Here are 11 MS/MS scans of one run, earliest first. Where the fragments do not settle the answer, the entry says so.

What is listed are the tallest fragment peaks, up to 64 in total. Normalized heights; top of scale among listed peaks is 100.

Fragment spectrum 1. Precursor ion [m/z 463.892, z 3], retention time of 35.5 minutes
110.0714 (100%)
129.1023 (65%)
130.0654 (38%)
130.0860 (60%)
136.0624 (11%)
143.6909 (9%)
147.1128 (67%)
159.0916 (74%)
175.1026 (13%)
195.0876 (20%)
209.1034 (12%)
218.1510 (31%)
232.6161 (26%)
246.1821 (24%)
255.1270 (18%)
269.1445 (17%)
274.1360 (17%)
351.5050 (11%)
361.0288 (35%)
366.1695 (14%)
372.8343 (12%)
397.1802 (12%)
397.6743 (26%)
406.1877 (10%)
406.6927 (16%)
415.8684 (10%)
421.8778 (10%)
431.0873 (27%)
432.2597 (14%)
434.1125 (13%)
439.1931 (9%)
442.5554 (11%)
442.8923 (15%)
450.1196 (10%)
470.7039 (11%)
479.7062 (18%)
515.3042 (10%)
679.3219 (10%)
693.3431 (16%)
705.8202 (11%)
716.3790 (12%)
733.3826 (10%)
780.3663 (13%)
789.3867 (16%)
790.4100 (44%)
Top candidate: HAK[+57.0215]DTSNM[+15.9949]WVK [0.65]; anything else [0.35]
Peak identities: imm(H) 110.0714; y1-H2O 129.1023; y1-NH3 130.0860; y1 147.1128; imm(W) 159.0916; b2 209.1034; y2 246.1821; b4++ 255.1270; b7-H2O++ 397.1802; b7-NH3++ 397.6743; b7++ 406.1877; y3 432.2597; p-CH4SO+++ 442.5554; p-CH4SO+++ 13C 442.8923; b8-H2O++ 470.7039; b8++ 479.7062; b6-H2O 679.3219; y5 693.3431; y6 780.3663

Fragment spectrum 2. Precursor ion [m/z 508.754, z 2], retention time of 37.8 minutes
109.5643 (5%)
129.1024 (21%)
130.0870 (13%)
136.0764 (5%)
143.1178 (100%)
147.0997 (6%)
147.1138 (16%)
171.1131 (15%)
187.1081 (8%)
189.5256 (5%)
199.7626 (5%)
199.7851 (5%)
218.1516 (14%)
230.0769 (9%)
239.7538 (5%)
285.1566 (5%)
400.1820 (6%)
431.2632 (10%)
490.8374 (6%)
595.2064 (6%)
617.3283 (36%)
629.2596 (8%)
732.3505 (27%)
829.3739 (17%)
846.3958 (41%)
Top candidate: GLNN[+0.9840]GENVAK [0.99]
Molecular formula: C41H69N13O17; Intensity explained: 84%; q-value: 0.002; Source protein: NGG1-interacting factor 3 (NIF3, P53081); Taxon: Saccharomyces cerevisiae; Residues the ladder does not order: G1-L2, G5-E6, N7-V8
Peak identities: y1-H2O 129.1024; y1-NH3 130.0870; a2 143.1178; y1 147.1138; b2 171.1131; y2 218.1516; internal-NN[+0.9840] 230.0769; b3 285.1566; b4 400.1820; y4 431.2632; y6 617.3283; y7 732.3505; y8-NH3 829.3739; y8 846.3958

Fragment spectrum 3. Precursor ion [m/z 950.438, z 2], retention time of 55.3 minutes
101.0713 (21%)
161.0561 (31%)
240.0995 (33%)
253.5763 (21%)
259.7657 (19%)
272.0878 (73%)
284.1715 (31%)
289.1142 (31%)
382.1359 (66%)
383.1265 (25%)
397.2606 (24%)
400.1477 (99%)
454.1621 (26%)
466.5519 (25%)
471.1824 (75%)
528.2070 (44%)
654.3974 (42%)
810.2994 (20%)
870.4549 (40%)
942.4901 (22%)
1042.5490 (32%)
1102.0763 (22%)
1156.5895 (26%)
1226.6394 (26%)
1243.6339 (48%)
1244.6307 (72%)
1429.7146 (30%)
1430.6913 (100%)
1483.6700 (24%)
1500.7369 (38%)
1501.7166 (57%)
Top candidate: [+27.9949]-DQQAGESNTATDTGVIHK [0.90]
Molecular formula: C76H122N24O33; Intensity explained: 65%; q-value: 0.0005; Source protein: Mitochondrial escape protein 2 (YME2, P32843); Taxon: Saccharomyces cerevisiae; Residues the ladder does not order: D1-Q2, T9-A10, T11-D12, T13-V15, H17-K18
Peak identities: imm(Q) 101.0713; b2 272.0878; y2 284.1715; b3-H2O 382.1359; b3-NH3 383.1265; y3 397.2606; b3 400.1477; b4-NH3 454.1621; b4 471.1824; b5 528.2070; y6 654.3974; y8 870.4549; y10 1042.5490; y11 1156.5895; y12 1243.6339; y12 13C 1244.6307; y14 1429.7146; y15 1500.7369

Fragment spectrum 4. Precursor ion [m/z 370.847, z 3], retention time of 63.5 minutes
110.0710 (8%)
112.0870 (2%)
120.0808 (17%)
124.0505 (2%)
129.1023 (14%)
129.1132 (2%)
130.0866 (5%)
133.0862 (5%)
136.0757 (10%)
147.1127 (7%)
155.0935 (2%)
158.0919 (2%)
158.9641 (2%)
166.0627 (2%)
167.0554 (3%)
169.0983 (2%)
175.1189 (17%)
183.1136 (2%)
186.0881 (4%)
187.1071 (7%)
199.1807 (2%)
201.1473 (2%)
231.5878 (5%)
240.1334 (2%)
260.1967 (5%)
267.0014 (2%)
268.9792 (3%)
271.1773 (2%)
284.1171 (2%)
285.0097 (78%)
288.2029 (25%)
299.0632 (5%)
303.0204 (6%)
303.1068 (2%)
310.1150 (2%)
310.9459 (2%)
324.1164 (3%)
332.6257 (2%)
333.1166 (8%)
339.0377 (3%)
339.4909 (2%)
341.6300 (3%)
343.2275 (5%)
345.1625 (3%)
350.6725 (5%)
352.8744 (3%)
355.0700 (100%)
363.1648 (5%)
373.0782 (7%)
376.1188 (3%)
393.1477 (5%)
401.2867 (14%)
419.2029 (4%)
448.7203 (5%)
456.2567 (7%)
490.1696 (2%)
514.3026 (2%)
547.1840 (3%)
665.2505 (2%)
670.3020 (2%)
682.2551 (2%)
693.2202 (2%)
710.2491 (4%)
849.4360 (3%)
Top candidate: DVHNGYILR with an aluminium ion in place of three protons (+23.958 Da) (unlocalised) [0.90]
Peak identities: imm(H) 110.0710; imm(R-NH3) 112.0870; imm(R) 129.1132; imm(Y) 136.0757; y1-NH3 158.0919; y1 175.1189; y3++ 201.1473; y2-NH3 271.1773; y2 288.2029; b3 376.1188; y3 401.2867; b5 547.1840; a6 682.2551; b6-NH3 693.2202; b6 710.2491

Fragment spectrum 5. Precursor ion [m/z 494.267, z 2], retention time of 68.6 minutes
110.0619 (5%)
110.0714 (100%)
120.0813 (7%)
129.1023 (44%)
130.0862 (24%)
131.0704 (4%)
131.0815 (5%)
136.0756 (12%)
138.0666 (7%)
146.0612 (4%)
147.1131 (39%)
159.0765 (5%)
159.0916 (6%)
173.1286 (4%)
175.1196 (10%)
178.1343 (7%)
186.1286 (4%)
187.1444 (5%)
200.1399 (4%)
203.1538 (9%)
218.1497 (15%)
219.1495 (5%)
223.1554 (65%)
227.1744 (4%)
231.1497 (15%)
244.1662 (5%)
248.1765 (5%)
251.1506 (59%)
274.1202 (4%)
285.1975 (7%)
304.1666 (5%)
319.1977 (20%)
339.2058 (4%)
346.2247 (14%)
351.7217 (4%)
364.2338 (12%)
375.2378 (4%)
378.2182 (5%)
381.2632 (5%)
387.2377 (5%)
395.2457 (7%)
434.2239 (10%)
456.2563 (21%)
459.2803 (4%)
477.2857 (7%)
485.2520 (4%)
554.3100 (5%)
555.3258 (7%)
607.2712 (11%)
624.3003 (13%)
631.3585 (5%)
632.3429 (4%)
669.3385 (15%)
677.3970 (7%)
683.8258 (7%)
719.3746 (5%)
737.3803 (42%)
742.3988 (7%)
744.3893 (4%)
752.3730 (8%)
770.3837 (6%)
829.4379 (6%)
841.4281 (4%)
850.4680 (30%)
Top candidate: HLIW[+3.9949]DTAK [0.90]
Molecular formula: C45H70N12O13; Intensity explained: 69%; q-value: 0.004; Source protein: Succinate dehydrogenase [ubiquinone] cytochrome b subunit, mitochondrial (SDH3, P33421); Taxon: Saccharomyces cerevisiae; Residues the ladder does not order: none
Peak identities: imm(H) 110.0714; y1-H2O 129.1023; y1-NH3 130.0862; y1 147.1131; imm(W) 159.0916; y2-H2O 200.1399; y2 218.1497; a2 223.1554; internal-LI 227.1744; b2 251.1506; internal-IW[+3.9949] 304.1666; y3 319.1977; b3-H2O 346.2247; b3 364.2338; y4 434.2239; b4 554.3100; y5-NH3 607.2712; y5 624.3003; b5 669.3385; y6-H2O 719.3746; y6 737.3803; b6-H2O 752.3730; b6 770.3837; b7 841.4281; y7 850.4680

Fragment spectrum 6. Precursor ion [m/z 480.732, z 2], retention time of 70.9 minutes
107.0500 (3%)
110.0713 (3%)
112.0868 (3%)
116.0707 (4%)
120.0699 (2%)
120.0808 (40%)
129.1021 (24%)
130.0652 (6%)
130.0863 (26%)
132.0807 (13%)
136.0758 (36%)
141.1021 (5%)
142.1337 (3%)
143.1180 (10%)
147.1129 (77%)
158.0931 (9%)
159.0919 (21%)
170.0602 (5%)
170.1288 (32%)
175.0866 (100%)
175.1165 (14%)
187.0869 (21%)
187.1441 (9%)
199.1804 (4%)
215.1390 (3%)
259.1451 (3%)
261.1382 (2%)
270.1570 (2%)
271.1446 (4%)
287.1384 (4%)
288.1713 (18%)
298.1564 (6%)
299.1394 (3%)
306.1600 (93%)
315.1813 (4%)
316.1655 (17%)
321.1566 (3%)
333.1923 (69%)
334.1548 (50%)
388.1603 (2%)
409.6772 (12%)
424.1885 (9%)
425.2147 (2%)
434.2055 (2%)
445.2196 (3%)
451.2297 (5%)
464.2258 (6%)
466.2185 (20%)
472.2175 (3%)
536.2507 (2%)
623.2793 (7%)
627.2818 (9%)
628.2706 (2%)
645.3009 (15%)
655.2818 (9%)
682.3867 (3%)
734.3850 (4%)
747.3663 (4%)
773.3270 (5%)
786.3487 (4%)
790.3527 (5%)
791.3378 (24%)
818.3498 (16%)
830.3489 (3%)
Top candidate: no confident match

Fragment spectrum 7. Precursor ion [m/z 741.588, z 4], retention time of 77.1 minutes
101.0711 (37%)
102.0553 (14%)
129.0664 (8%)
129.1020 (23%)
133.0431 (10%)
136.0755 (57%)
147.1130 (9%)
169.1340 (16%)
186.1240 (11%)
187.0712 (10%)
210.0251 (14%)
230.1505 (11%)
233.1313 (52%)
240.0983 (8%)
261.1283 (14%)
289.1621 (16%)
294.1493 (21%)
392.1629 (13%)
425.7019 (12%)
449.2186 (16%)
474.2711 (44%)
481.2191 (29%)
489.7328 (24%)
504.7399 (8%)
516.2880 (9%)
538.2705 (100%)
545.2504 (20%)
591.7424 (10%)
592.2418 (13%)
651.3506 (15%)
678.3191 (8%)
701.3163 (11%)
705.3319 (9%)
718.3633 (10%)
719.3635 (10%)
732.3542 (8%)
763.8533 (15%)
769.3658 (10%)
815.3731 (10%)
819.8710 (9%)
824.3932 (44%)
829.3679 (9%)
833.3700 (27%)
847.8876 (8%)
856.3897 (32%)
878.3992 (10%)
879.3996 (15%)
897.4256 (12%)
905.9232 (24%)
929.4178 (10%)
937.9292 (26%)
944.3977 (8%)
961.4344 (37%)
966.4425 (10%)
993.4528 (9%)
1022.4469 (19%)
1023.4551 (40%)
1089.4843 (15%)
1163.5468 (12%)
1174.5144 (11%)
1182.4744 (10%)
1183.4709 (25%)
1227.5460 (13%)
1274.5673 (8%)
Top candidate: M[+15.9949]LGKEEEQQYGQNGKGMENELPFM[+31.9898]K [0.30]; M[+15.9949]LGKEEEQQYGQNGKGM[+31.9898]ENELPFMK [0.05]; anything else [0.65]
Positional isomers that this scan does not fully resolve.
Peak identities for the first candidate: imm(Q) 101.0711; imm(E) 102.0553; y1-H2O 129.1020; imm(Y) 136.0755; y1 147.1130; a2 233.1313; b2 261.1283; b8++ 481.2191; b9++ 545.2504; y11++ 678.3191; y13++ 763.8533; b7-H2O 815.3731; b7 833.3700; y15-NH3++ 847.8876; y15++ 856.3897; b16++ 897.4256; y16-NH3++ 929.4178; y16++ 937.9292; b8-NH3 944.3977; b8 961.4344; y17-NH3++ 993.4528; y8-NH3 1022.4469; b9 1089.4843; y10 1227.5460

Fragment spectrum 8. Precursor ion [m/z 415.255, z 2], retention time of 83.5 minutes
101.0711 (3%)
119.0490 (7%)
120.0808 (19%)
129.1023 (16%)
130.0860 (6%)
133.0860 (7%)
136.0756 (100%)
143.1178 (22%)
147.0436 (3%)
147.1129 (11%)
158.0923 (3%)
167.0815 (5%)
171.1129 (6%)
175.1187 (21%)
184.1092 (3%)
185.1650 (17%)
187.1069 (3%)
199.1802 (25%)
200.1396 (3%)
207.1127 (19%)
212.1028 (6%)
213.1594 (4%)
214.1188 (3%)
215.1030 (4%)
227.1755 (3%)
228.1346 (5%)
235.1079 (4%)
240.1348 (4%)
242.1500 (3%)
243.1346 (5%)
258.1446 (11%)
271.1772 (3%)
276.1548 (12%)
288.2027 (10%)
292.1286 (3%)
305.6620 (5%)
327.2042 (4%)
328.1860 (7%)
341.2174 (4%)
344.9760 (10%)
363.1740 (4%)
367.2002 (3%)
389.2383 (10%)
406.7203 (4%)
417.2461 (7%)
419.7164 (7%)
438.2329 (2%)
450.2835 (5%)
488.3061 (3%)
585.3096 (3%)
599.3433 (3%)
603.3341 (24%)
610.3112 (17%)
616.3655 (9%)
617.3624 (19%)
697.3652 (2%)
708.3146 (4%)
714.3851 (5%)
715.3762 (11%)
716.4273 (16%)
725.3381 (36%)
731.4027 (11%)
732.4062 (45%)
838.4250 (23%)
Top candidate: LIDVLEK [0.80]; LVN[+0.9840]LLEK [0.10]
More than one sequence is compatible with the scan.
Peak identities for the first candidate: y1-H2O 129.1023; y1-NH3 130.0860; y1 147.1129; a2 199.1802; b2 227.1755; y2-H2O 258.1446; y2 276.1548; y3 389.2383; y4 488.3061; y5 603.3341

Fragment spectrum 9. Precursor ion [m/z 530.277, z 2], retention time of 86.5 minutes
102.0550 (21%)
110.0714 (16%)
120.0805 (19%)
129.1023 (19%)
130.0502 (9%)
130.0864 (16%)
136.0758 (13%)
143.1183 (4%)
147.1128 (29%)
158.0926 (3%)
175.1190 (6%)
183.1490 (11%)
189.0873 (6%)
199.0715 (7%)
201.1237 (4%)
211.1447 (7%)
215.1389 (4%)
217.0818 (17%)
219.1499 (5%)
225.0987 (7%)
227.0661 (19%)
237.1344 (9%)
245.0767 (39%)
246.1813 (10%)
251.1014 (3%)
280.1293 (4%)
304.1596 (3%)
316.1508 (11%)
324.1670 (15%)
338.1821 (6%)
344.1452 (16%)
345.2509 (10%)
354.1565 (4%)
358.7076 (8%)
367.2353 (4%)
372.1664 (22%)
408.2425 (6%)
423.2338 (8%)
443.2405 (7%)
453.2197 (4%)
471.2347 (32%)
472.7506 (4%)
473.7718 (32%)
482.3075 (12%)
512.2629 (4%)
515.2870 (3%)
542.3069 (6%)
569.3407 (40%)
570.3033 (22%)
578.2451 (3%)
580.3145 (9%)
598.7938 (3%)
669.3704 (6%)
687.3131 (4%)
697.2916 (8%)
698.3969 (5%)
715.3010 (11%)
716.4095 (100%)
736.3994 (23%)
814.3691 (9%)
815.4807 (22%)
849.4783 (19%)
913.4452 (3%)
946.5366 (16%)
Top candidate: [+27.9949]-SEVFSHVVK [0.85]; anything else [0.15]
Molecular formula: C48H74N12O15; Intensity explained: 69%; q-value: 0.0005; Source protein: Alcohol dehydrogenase 3, mitochondrial (ADH3, P07246); Taxon: Saccharomyces cerevisiae; Residues the ladder does not order: S1-E2
Peak identities: imm(E) 102.0550; imm(H) 110.0714; imm(F) 120.0805; y1-H2O 129.1023; y1-NH3 130.0864; y1 147.1128; a2 217.0818; internal-SH 225.0987; b2-H2O 227.0661; internal-HV 237.1344; b2 245.0767; y2 246.1813; a3 316.1508; internal-SHV 324.1670; b3 344.1452; y3 345.2509; internal-FSH-H2O 354.1565; y6++ 358.7076; internal-FSH 372.1664; y7++ 408.2425; internal-SHVV 423.2338; internal-VFSH 471.2347; y4 482.3075; y5 569.3407; b5 578.2451; a6 687.3131; b6-H2O 697.2916; y6-H2O 698.3969; b6 715.3010; y6 716.4095; b7 814.3691; y7 815.4807; b8 913.4452

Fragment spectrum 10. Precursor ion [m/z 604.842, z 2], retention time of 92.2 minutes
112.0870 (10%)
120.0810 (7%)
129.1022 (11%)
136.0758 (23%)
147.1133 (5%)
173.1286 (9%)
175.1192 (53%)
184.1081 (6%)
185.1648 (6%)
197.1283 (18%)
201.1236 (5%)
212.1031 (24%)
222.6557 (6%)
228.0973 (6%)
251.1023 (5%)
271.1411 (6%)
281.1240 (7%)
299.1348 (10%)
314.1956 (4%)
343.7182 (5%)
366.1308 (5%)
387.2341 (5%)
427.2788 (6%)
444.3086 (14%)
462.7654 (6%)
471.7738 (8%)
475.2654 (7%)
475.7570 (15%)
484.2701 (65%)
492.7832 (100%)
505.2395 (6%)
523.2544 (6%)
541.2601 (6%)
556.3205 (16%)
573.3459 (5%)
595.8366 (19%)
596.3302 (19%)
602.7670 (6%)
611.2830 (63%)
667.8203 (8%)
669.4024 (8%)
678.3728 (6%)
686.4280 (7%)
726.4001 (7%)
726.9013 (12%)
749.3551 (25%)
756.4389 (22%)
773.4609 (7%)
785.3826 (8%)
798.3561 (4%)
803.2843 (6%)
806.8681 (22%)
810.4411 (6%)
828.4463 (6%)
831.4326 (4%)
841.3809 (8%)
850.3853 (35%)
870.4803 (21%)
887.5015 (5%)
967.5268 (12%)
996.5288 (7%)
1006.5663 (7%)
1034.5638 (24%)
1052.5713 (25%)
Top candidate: [-18.0106]-EIPNSLEIRR [0.75]; anything else [0.25]
Peak identities: imm(R-NH3) 112.0870; internal-SL-CO 173.1286; y1 175.1192; internal-PN-CO 184.1081; a2 197.1283; internal-SL 201.1236; internal-PN 212.1031; internal-PNS-H2O 281.1240; internal-PNS 299.1348; y2-NH3 314.1956; y5++ 343.7182; y6++ 387.2341; y3-NH3 427.2788; y3 444.3086; y8-NH3++ 484.2701; y8++ 492.7832; b5-H2O 505.2395; b5 523.2544; internal-PNSLE 541.2601; y4-NH3 556.3205; y4 573.3459; p-H2O++ 595.8366; p-NH3++ 596.3302; y5-NH3 669.4024; y5 686.4280; y6-NH3 756.4389; y6 773.4609; y7-NH3 870.4803; y7 887.5015; y8-NH3 967.5268; a9 1006.5663; b9 1034.5638

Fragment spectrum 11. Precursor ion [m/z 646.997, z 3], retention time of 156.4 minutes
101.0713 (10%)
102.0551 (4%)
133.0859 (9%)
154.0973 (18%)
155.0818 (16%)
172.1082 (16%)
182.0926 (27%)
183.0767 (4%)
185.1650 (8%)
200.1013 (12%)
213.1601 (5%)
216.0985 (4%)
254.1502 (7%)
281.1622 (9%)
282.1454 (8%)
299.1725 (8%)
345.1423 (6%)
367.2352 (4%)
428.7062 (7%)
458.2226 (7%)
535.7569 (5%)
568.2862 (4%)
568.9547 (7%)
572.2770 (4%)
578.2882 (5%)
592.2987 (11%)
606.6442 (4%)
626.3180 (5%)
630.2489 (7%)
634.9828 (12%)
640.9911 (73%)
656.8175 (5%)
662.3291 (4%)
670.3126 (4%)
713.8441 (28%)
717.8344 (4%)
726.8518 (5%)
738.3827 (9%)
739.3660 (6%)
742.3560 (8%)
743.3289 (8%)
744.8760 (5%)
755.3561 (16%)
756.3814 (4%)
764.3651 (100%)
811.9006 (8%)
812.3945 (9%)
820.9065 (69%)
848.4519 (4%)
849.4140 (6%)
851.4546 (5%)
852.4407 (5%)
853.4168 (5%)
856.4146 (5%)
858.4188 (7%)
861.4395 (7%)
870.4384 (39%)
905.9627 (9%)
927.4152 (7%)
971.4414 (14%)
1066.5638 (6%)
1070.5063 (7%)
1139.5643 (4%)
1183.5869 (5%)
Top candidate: not identified

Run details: The sample originates from Saccharomyces cerevisiae. The study asks how assembly of respiratory complex IV and ATP synthase (complex V) is coordinated in yeast mitochondria, identifying the protein Mra1 as a brake on complex IV assembly. Mitochondria from wild-type and knockout yeast were analysed by complexome profiling (blue-native gel slices) and by differential label-free proteomics of triplicate mitochondrial preparations. Mitochondria solubilised in digitonin for blue-native PAGE slices, or in Laemmli buffer for SDS-PAGE sections; in-gel tryptic digestion; nano-LC C18 reversed phase; Orbitrap Exploris 480, positive mode, data-dependent HCD MS/MS, label-free. The proteins were cleaved with trypsin. Source instrument: Orbitrap Exploris 480.